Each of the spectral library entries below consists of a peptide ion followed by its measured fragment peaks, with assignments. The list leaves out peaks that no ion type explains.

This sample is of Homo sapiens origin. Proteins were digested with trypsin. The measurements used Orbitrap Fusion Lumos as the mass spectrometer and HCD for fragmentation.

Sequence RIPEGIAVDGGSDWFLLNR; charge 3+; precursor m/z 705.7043
737.432|100[b7] 662.400|65[y5]
666.394|62[b6] 515.331|52[y4]
1279.608|44[y11] 848.479|43[y6]
553.310|40[b5] 1164.581|38[y10]
159.092|36[immonium W] 402.246|36[y3]
289.162|30[y2] 1267.629|28[b13]
951.527|27[b9] 836.500|27[b8]
963.508|24[y7] 143.118|21[internal GI-28]
120.081|20[immonium F] 175.119|20[y1]
709.438|19[a7] 1050.539|16[y8]
638.399|16[a6] 1107.560|15[y9]
369.217|13[b7^2+] 808.504|12[a8]
270.192|10[b2] 183.149|9[internal IP-28]
171.113|9[internal GI] 1261.598|9[y11-18]
211.144|9[internal IP] 228.134|9[internal LN]
286.139|9[internal AVD] 215.103|8[internal VD]
496.288|8[b4] 1065.573|8[b11]
Probability: 99%

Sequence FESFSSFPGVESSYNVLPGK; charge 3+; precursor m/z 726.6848
301.187|100[y3] 120.081|39[immonium F]
136.076|22[immonium Y] 204.134|20[y2]
414.271|19[y4] 277.118|18[b2]
147.113|17[y1] 249.124|16[a2]
186.124|16[y2-18] 964.514|14[y9]
129.103|14[y1-18] 383.192|14[internal PGVE]
1093.554|11[y10] 254.150|11[internal PGV]
598.251|10[b5] 877.484|9[y8]
130.087|7[y1-17] 673.853|7[y13^2+]
346.140|7[b3-18] 790.448|6[y7]
814.341|6[b7-18]
Probability: 99%

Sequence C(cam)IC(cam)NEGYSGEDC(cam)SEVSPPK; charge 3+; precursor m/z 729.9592
341.219|100[y3] 428.251|35[y4]
136.076|32[immonium Y] 244.166|26[y2]
743.395|21[y7] 246.127|20[a2]
1018.453|19[y9] 903.426|14[y8]
734.261|12[b6] 133.043|10[a1]
434.153|9[b3] 274.122|9[b2]
677.241|9[b5] 1204.517|9[y11]
527.320|8[y5] 187.072|8[internal EG]
404.124|8[internal C(cam)NE] 656.363|8[y6]
147.113|7[y1] 461.145|6[internal C(cam)NEG]
1291.549|6[y12] 717.235|6[b6-17]
389.130|6[internal SGED] 880.299|5[b7-17]
274.104|5[internal SGE] 897.323|5[b7]
275.081|5[internal C(cam)N] 548.197|5[b4]
129.102|4[y1-18] 323.208|4[y3-18]
1147.495|4[y10] 302.099|4[internal GED]
185.092|4[internal SP] 226.155|4[y2-18]
660.216|4[b5-17] 157.097|4[internal SP-28]
276.065|4[internal DC(cam)] 244.093|3[internal NE]
145.061|3[internal SG] 301.114|3[internal NEG]
217.082|3[internal SE] 159.077|3[internal EG-28]
Probability: 99%

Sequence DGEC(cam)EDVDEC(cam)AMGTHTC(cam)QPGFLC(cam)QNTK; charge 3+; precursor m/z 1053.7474
1064.520|100[y9] 405.108|58[internal C(cam)ED]
650.294|38[y5] 290.081|34[internal EC(cam)]
133.043|32[immonium C(cam)] 302.098|32[b3]
1177.986|25[y20^2+] 763.378|23[y6]
362.203|21[y3] 1453.656|18[y12]
272.070|18[internal EC(cam)-18] 284.087|17[b3-18]
173.056|16[b2] 262.086|15[internal TC(cam)]
967.465|14[y8] 706.197|14[b6]
1227.522|14[y21^2+] 1175.549|14[y10-17]
248.160|14[y2] 1352.606|14[y11]
940.410|14[y16^2+] 462.129|13[b4]
875.399|12[y15^2+ isotope] 490.261|12[y4]
187.071|11[internal GE] 688.189|11[b6-18]
289.097|11[internal C(cam)Q] 975.934|11[y17^2+]
387.096|11[internal C(cam)ED-18] 1590.716|11[y13]
473.234|10[y4-17] 1285.028|10[y22^2+]
1055.949|10[y18^2+] 155.081|10[internal PG]
129.102|10[y1-18] 910.446|9[y7]
591.173|9[b5] 874.897|9[y15^2+]
795.862|9[y13^2+] 1111.469|9[y19-18^2+]
Probability: 99%

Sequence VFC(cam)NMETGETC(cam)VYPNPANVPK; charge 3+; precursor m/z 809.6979
836.463|100[y8] 625.367|55[y6]
593.305|52[internal PNPANV] 136.076|45[immonium Y]
999.528|38[y9] 244.166|33[y2]
382.208|32[internal PANV] 212.103|29[internal PN]
283.140|26[internal NPA] 494.236|22[internal PNPAN]
133.043|21[immonium C(cam)] 418.735|16[y8^2+]
739.411|14[y7] 219.149|13[a2]
232.111|11[internal C(cam)V-28] 120.081|11[immonium F]
652.259|10[b5] 781.301|10[b6]
275.081|10[internal C(cam)N] 380.193|9[internal PNPA]
247.144|9[b2] 187.072|9[internal GE]
1098.593|9[y10] 288.119|9[internal ETG]
1068.414|8[b9] 500.266|8[y9^2+]
343.234|7[y3] 457.277|7[y4]
535.165|6[internal C(cam)NME] 407.174|6[b3]
406.121|6[internal C(cam)NM] 1051.392|6[b9-17]
764.278|6[b6-17] 521.219|6[b4]
260.108|6[internal C(cam)V] 922.340|6[b8-17]
819.440|6[y8-17] 129.102|6[y1-18]
1151.451|5[b10-18] 184.108|5[internal PN-28]
Probability: 99%

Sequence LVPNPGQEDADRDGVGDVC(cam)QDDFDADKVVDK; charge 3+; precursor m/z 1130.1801
185.165|100[a2] 1483.644|76[y27^2+ isotope]
262.140|76[y2] 588.372|64[y5]
361.208|63[y3] 774.436|59[y7]
460.277|43[y4] 129.102|42[y1-18]
1036.532|39[y9] 1059.797|38[y29^3+ isotope]
1151.559|38[y10] 1483.146|38[y27^2+]
283.140|36[internal PGQ] 527.210|35[internal PGQED]
1474.638|32[y27-17^2+] 213.160|29[b2]
889.464|27[y8] 1266.584|26[y11]
147.113|26[y1] 244.129|24[y2-18]
412.183|23[internal PGQE] 703.400|20[y6]
1059.465|16[y29^3+] 777.840|15[y13^2+]
442.267|14[y4-18] 366.178|14[internal PNPG]
1555.679|14[b29-17^2+] 1653.736|14[y14]
414.235|13[internal ADKV] 1554.674|13[y13]
519.150|12[internal C(cam)QDD]
Probability: 99%